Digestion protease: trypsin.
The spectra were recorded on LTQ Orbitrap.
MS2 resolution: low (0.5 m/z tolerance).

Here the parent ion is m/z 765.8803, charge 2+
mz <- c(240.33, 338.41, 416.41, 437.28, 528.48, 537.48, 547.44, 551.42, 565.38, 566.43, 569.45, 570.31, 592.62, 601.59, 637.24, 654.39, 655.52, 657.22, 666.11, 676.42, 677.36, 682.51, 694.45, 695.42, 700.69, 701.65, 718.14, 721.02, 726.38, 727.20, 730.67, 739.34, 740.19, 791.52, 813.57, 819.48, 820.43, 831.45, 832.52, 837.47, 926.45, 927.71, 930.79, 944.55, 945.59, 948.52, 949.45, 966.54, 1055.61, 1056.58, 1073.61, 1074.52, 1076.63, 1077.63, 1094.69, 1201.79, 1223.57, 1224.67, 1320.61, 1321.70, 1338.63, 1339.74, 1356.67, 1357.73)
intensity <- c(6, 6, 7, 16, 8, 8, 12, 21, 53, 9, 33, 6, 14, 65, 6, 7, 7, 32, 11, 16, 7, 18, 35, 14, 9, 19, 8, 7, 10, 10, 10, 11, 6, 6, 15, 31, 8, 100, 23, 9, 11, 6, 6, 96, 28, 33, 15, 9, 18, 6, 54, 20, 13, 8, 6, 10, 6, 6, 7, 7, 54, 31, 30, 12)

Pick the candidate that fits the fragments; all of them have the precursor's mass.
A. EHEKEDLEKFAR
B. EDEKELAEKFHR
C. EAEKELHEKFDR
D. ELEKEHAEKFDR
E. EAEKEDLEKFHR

Answer: C
Matched b and y ions by option: 3 for A, 3 for B, 18 for C, 9 for D and 8 for E.

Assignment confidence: probable
Annotated peaks: 831.45: y6 | 944.55: y7 | 601.59: y9(2+) | 1338.63: b11-H2O | 1073.61: y8 | 565.38: y4 | 694.45: y5 | 569.45: b5-H2O | 948.52: b8-H2O | 1339.74: b11-H2O 13C | 819.48: b7-H2O | 1356.67: b11 | 945.59: y7 13C | 832.52: y6 13C | 1074.52: y8 13C | 701.65: y11(2+) | 1055.61: y8-H2O | 676.42: y5-H2O | 437.28: y3 | 592.62: y9-H2O(2+) | 695.42: y5 13C | 1076.63: b9-H2O | 1357.73: b11 13C | 547.44: y4-H2O | 666.11: y10(2+) | 926.45: y7-H2O | 1201.79: y9 | 966.54: b8 | 566.43: y4 13C | 837.47: b7 | 537.48: y8(2+) | 528.48: y8-H2O(2+) | 416.41: y6(2+) | 1224.67: b10-NH3 | 1094.69: b9 | 1223.57: b10-H2O